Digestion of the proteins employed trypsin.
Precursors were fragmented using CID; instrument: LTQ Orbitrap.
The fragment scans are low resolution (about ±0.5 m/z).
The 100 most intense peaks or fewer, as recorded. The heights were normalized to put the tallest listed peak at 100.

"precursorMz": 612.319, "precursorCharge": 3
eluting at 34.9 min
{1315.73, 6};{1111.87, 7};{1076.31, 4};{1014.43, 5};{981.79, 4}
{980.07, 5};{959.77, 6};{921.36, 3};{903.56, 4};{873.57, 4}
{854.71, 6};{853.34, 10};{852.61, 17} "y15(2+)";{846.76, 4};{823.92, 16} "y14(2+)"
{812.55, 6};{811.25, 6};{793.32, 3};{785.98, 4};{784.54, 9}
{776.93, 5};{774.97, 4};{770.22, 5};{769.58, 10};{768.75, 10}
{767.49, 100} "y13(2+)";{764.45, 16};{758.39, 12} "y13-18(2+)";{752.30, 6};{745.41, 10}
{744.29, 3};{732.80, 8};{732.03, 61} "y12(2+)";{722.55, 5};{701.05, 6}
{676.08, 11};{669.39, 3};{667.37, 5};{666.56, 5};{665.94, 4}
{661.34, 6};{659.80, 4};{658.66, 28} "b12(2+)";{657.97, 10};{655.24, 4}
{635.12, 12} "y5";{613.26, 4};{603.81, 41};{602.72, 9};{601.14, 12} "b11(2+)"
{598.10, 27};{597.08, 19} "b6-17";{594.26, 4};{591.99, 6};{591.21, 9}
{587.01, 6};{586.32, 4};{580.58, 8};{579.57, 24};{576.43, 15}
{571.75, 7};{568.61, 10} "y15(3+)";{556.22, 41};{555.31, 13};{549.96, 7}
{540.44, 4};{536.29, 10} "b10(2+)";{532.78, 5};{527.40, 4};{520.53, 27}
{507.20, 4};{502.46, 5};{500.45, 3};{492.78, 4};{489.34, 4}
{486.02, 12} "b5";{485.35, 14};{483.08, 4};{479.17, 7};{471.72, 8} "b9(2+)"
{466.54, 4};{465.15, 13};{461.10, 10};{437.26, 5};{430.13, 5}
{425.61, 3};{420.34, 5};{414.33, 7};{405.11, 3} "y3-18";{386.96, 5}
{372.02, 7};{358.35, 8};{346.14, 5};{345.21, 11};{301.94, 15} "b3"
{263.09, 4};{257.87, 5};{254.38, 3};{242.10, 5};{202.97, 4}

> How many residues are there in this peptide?
16 residues.

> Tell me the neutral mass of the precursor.
Subtract 1.00728 from the m/z and multiply the result by 3: 1833.935 Da.

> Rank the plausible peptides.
{"MGIALQKLSEEDPTFR": "99%"}

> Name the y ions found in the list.
y5, y12, y13, y14 and y15.

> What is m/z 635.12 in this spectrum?
m/z 635.12 is labelled y5, which refers to the last 5 residues (DPTFR), charge 1+.